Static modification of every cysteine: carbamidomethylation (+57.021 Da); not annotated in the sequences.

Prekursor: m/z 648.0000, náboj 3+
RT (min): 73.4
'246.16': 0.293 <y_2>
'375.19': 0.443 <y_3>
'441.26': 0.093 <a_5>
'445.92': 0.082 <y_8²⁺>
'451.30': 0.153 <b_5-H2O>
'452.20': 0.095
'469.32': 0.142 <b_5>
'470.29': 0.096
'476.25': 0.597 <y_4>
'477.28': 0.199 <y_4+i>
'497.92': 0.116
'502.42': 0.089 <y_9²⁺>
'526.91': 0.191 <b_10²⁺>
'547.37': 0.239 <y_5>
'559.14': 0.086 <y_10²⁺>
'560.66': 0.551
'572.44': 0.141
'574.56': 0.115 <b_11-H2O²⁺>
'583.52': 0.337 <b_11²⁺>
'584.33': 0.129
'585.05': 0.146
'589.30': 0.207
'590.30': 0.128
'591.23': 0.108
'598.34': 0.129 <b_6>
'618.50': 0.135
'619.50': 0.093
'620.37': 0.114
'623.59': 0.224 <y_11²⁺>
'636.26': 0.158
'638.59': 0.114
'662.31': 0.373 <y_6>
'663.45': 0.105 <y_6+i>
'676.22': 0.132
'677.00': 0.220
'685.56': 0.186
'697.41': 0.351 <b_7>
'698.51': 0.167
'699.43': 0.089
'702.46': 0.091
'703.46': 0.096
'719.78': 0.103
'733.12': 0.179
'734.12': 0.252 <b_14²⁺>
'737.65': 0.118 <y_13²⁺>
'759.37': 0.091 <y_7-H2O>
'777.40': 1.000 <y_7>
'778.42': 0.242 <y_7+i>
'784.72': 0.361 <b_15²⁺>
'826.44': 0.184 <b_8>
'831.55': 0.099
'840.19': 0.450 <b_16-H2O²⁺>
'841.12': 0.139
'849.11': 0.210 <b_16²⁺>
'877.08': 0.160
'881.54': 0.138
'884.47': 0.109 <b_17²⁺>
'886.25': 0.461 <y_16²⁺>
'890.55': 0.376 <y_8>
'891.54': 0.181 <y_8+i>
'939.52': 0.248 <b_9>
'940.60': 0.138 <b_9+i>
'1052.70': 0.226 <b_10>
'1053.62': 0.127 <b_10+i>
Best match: GNPTVEVEIILDDATEAR (confidence 0.99)
Modified residues: none
Molecular formula: C82H136N22O32
Precursor error: +4.7 ppm
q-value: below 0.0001
Taxon: Cutibacterium granulosum
Precursor neutral mass: 1940.978 Da
Residues the ladder does not order: G1-N2, P3-V5

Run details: The sample was sourced from Cutibacterium granulosum DSM 20700. Proteolysis: trypsin. The peptide ions were fragmented by CID; the mass spectrometer was Orbitrap Fusion Lumos. MS2 resolution: low (0.5 m/z tolerance).